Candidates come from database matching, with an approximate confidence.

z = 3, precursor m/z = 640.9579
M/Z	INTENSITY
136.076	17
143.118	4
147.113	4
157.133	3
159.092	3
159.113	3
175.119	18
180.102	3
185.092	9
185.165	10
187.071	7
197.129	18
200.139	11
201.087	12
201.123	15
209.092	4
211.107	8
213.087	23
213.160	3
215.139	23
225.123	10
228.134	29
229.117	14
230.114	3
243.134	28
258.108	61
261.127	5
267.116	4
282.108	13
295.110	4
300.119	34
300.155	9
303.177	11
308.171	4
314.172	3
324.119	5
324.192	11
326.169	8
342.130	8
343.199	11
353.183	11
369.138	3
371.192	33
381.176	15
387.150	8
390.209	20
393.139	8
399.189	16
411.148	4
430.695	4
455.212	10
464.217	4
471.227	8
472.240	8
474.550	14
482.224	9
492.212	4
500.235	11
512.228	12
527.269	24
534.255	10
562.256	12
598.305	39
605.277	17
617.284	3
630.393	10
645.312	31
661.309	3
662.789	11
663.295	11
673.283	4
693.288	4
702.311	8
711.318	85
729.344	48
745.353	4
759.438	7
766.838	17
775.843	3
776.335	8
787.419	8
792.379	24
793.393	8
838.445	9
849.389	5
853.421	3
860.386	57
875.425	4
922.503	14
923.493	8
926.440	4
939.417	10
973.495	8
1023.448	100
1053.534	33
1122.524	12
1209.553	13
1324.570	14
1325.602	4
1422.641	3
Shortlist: {"GAELEPN(deam)SVYMMAHSGAR": "99%"}
Chemical formula: C80H125N23O28S2; Error: +0.7 ppm; Matched intensity: 65%; From protein: DNA-directed RNA polymerase subunit beta' (rpoC, A1B017); Protein's organism: Paracoccus denitrificans; Observed mass: 1919.852 Da
Matched peaks: y1 175.119, y3 303.177, y4 390.209, y5 527.269, y6 598.305, y7 729.344, y8 860.386, y8 2+ 430.695, y9 1023.448, y9 2+ 512.228, y10 1122.524, y11 1209.553, y11 2+ 605.277, y12 1324.570, y12 2+ 662.789, y13 2+ 711.318, y14 2+ 775.843, b3 258.108, b4 371.192, b5 500.235, y13-H2O 2+ 702.311, y14-H2O 2+ 766.838, b4-H2O 353.183, b5-H2O 482.224, a3 230.114, a4 343.199, a5 472.240, int(PN(deam)-CO) 185.092, int(AE) 201.087, int(PN(deam)) 213.087, int(EL-CO) 215.139, int(EL-H2O) 225.123, int(EL) 243.134, int(YM-CO) 267.116, int(PN(deam)S-H2O) 282.108, int(YM) 295.110, int(PN(deam)S) 300.119, int(AEL) 314.172, int(EPN(deam)-H2O) 324.119, int(EPN(deam)) 342.130, int(PN(deam)SV) 399.189, int(LEPN(deam)) 455.212, int(PN(deam)SVYM) 693.288, imm(Y) 136.076, y12 2+ isotope 663.295

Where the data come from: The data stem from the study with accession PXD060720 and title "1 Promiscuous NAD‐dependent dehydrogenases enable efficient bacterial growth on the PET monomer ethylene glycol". Organism of origin: Paracoccus denitrificans SD1. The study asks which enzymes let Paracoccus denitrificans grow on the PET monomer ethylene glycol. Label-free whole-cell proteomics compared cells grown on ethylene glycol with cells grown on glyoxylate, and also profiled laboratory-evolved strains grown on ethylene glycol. Proteolysis was carried out with trypsin. Spectra were acquired by HCD fragmentation; the instrument was Orbitrap Exploris 480.